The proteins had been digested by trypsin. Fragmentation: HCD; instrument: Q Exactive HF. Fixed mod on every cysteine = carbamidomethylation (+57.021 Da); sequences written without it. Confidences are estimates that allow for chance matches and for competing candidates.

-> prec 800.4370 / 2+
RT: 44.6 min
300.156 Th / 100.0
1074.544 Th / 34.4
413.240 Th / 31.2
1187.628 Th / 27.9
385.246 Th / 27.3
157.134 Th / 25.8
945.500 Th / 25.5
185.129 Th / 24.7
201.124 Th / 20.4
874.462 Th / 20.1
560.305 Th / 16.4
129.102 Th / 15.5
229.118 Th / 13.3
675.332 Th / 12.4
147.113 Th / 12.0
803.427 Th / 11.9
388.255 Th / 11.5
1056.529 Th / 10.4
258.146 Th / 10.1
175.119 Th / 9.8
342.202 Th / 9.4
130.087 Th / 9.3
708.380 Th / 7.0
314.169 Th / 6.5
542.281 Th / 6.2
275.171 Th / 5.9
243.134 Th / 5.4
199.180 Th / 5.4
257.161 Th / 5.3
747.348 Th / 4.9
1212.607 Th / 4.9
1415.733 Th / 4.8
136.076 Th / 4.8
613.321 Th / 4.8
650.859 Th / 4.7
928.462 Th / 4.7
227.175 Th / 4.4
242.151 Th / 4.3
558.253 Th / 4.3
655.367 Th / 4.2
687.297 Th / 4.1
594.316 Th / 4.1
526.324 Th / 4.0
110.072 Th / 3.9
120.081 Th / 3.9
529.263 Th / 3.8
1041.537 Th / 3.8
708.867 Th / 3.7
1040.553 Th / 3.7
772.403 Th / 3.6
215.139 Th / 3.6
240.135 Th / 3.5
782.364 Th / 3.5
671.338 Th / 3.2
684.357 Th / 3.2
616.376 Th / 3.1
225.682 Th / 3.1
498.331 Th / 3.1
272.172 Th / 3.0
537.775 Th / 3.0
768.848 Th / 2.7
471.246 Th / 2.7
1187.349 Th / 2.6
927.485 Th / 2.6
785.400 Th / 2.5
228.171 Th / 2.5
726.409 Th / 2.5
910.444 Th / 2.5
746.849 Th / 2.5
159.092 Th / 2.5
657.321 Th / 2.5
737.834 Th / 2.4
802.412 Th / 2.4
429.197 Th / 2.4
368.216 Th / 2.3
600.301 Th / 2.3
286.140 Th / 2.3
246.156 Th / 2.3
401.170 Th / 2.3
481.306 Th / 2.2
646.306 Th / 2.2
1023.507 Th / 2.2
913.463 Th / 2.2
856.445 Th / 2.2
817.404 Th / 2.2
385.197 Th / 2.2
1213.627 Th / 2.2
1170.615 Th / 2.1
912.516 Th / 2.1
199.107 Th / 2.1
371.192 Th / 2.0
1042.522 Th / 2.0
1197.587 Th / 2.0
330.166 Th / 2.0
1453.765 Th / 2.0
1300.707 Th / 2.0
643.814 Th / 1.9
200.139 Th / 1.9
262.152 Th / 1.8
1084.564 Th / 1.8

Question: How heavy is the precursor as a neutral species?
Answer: 1598.859 Da, where the mass equals 2 times (m/z − 1.00728).

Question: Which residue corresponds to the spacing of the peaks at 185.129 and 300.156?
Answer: gap=115.027; residue=aspartate (D); residue mass=115.027

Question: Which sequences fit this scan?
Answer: ALDIIEAAKDGDLQK
Estimated confidence: near certain

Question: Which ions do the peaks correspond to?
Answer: y(1)+ at 147.113, y(2)+ at 275.171, y(3)+ at 388.255, y(5)+ at 560.305, y(6)+ at 675.332, y(7)+ at 803.427, y(8)+ at 874.462, y(9)+ at 945.500, y(10)+ at 1074.544, y(10)++ at 537.775, y(11)+ at 1187.628, y(11)++ at 594.316, y(12)+ at 1300.707, y(12)++ at 650.859, y(13)+ at 1415.733, b(2)+ at 185.129, b(3)+ at 300.156, b(4)+ at 413.240, b(5)+ at 526.324, b(6)+ at 655.367, b(7)+ at 726.409, b(12)+ at 1212.607, b(14)+ at 1453.765, y(1)-H2O+ at 129.102, y(1)-NH3+ at 130.087, y(2)-H2O+ at 257.161, y(2)-NH3+ at 258.146, y(6)-H2O+ at 657.321, y(8)-H2O+ at 856.445, y(9)-H2O+ at 927.485, y(10)-H2O+ at 1056.529, y(10)-NH3++ at 529.263, a(2)+ at 157.134, a(4)+ at 385.246, a(5)+ at 498.331, II-CO internal at 199.180, AK internal at 200.139, LD-CO internal at 201.124, IE-CO internal at 215.139, II internal at 227.175, LD internal at 229.118, LQ internal at 242.151, IE internal at 243.134, GDL internal at 286.140, IEA internal at 314.169, LDI internal at 342.202, DGDL internal at 401.170, DIIE internal at 471.246

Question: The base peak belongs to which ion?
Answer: The ion b(3)+ gives the peak at m/z 300.156; it corresponds to the first 3 residues (ALD), charge 1+.

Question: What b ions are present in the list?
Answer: b2, b3, b4, b5, b6, b7, b12 and b14.